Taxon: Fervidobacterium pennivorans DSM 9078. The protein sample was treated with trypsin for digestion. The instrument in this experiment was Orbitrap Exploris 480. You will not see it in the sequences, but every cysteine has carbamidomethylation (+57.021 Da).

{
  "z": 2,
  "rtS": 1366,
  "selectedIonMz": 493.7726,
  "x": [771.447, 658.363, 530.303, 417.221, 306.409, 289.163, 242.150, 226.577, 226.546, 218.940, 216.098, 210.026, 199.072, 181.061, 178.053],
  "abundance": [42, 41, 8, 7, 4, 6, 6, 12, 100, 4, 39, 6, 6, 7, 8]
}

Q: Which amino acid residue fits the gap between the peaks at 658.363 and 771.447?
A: With a residue mass of 113.084, leucine or isoleucine (L/I) matches the gap of 113.084.

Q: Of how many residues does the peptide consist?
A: Residue count: 9.

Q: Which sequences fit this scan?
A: SQLGAIQNR [99%]

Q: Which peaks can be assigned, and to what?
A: 199.072: b2-NH3, 216.098: b2, 242.150: internal QL, 289.163: y2, 417.221: y3, 530.303: y4, 658.363: y6, 771.447: y7